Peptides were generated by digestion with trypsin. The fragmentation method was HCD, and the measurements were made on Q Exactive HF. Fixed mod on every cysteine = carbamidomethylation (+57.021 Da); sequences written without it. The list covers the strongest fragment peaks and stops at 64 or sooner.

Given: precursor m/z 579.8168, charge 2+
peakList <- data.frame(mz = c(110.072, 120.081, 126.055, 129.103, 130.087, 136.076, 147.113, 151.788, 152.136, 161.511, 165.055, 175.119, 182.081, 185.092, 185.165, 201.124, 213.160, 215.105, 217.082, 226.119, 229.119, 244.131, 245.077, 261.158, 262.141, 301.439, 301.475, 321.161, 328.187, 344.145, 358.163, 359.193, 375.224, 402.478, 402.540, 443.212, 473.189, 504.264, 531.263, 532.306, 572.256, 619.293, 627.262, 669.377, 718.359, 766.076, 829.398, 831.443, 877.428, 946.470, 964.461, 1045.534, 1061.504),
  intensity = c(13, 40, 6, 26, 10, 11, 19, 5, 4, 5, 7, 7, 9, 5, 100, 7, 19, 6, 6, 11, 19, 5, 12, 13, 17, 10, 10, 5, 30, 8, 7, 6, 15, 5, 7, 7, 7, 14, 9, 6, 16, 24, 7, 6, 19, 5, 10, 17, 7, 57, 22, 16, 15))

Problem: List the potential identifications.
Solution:
* IVDLVDELDK - 99%

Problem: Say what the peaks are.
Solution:
mz,ion
147.113,y1
262.141,y2
375.224,y3
504.264,y4
619.293,y5
718.359,y6
831.443,y7
946.470,y8
1045.534,y9
213.160,b2
328.187,b3
129.103,y1-H2O
130.087,y1-NH3
244.131,y2-H2O
185.165,a2
201.124,int DL-CO
215.105,int VD
217.082,int DE-CO
229.119,int DL
245.077,int DE
344.145,int VDE
358.163,int DEL
443.212,int DLVD
473.189,int DELD